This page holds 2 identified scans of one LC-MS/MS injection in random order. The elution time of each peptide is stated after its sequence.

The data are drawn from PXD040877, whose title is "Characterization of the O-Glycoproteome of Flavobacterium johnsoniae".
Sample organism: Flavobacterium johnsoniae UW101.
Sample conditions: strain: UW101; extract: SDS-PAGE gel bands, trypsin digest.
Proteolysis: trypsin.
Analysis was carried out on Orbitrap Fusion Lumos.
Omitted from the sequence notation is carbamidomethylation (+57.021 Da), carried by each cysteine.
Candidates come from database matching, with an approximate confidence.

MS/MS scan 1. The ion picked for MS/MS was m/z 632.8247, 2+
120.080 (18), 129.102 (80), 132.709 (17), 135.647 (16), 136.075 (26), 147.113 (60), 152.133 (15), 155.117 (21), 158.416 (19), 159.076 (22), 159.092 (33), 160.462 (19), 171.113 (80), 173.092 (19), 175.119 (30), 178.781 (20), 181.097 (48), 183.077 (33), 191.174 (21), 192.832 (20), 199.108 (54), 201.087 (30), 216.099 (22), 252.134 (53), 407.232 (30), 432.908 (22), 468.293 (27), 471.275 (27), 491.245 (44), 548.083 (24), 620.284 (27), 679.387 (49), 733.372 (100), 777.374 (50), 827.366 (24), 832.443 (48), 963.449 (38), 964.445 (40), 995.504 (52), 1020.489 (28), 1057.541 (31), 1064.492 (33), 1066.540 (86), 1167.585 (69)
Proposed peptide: PTAYVLESQEK
Certainty: 99%
Marked peaks:
129.10 y1-H2O+
136.08 imm(Y)
147.11 y1+
171.11 a2+
173.09 internal TA
181.10 b2-H2O+
199.11 b2+
216.10 internal SQ
252.13 b3-H2O+
491.25 y4+
620.28 y5+
733.37 y6+
832.44 y7+
995.50 y8+
1066.54 y9+
1167.59 y10+
RT (min): 25.6

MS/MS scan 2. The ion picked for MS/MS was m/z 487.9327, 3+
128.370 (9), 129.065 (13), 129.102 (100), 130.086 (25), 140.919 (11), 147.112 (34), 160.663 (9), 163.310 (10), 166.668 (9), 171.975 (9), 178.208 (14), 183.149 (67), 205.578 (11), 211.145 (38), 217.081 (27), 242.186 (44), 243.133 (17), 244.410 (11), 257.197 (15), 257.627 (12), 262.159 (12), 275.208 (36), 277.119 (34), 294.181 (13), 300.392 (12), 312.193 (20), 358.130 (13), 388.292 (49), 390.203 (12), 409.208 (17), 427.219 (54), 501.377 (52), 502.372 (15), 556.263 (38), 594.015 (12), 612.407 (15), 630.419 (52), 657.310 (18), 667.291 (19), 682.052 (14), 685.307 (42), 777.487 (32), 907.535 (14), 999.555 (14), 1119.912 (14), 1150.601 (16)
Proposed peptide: PLTDEEFEILKK
Certainty: 99%
Marked peaks:
129.10 y1-H2O+
130.09 y1-NH3+
147.11 y1+
183.15 a2+
211.15 b2+
217.08 internal TD
242.19 internal LK
243.13 internal EI
257.20 y2-H2O+
275.21 y2+
277.12 internal EF
294.18 b3-H2O+
312.19 b3+
388.29 y3+
390.20 internal FEI
409.21 b4-H2O+
427.22 b4+
501.38 y4+
556.26 b5+
612.41 y5-H2O+
630.42 y5+
657.31 a6+
667.29 b6-H2O+
685.31 b6+
777.49 y6+
1150.60 y9+
RT (min): 33.4